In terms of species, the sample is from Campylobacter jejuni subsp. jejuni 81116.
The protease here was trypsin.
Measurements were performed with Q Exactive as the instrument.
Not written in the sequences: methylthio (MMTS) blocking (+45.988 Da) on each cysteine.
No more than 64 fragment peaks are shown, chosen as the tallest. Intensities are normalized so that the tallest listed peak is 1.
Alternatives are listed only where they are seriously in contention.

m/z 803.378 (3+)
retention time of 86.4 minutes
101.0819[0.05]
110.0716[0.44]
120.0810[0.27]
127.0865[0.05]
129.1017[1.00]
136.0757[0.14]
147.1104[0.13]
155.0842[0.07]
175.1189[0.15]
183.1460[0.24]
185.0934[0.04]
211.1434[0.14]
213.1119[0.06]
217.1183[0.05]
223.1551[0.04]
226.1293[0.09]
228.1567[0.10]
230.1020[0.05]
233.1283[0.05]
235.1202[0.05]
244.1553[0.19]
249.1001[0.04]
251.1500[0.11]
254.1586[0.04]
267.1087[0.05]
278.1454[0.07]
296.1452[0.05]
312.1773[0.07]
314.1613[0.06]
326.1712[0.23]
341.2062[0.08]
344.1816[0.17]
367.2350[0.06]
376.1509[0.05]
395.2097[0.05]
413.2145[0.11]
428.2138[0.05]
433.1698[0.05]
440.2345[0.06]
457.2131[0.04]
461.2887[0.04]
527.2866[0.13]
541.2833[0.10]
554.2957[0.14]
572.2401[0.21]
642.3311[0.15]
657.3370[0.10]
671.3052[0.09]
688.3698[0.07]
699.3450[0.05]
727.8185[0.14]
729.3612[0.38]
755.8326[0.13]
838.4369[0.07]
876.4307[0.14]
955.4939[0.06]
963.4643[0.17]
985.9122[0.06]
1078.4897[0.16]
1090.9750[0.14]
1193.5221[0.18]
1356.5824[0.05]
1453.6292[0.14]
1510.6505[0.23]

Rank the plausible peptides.
VKPLDMDVGPYDDSFSTTQHR - 0.98

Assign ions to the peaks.
175.12  y1
312.18  y2
440.23  y3
541.28  y4
642.33  y5
729.36  y6
876.43  y7
963.46  y8
1078.49  y9
1193.52  y10
1356.58  y11
1453.63  y12
1510.65  y13
755.83  y13²⁺
985.91  y17²⁺
1090.98  y19²⁺
955.49  b9
211.14  b2-NH3
326.17  PLD internal
376.15  PYD internal
433.17  GPYD internal
457.21  PLDM internal
572.24  PLDMD internal
671.31  PLDMDV internal
110.07  Imm-H
120.08  Imm-F
136.08  Imm-Y

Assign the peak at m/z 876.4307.
The m/z 876.4307 peak is y7, meaning the last 7 residues (FSTTQHR), charge 1+.